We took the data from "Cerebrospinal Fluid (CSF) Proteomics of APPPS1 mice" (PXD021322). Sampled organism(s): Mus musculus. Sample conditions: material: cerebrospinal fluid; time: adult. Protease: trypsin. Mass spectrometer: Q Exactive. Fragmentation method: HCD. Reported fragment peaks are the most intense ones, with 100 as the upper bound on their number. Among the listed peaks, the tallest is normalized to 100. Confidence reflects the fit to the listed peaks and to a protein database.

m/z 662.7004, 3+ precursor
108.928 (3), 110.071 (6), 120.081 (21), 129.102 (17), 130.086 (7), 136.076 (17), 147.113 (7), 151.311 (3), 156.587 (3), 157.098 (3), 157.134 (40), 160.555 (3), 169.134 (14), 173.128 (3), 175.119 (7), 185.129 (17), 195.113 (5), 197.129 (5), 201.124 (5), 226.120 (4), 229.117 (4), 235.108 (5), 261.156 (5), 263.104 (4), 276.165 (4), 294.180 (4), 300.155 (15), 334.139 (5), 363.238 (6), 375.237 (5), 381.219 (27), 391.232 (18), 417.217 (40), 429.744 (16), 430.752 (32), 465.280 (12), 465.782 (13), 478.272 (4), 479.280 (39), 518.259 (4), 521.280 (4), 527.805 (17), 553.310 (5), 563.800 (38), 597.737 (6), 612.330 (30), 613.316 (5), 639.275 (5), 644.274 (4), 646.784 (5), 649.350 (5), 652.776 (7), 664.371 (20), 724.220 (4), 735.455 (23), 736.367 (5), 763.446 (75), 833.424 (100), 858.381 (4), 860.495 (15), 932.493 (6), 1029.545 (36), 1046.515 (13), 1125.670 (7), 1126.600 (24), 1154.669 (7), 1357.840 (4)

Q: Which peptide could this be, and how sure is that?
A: VPERAPLPPPVPSQFQAR
P(correct): 99%

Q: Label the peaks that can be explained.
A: {"120.081": "imm. F", "169.134": "a2", "175.119": "y1", "195.113": "PP internal", "197.129": "b2", "294.180": "PPV internal", "391.232": "PPPV internal", "417.217": "y7^2", "430.752": "b8^2", "479.280": "b9^2", "521.280": "y4", "527.805": "b10^2", "553.310": "b5", "563.800": "y10^2", "612.330": "y11^2", "649.350": "y5", "735.455": "a7", "736.367": "y6", "763.446": "b7", "833.424": "y7", "860.495": "b8", "932.493": "y8", "1029.545": "y9", "1126.600": "y10"}

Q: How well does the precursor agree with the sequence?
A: The expected m/z is 662.7022, making the error -2.7 ppm.

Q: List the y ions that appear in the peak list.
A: y1, y4, y5, y6, y7, y8, y9, y10 and y11.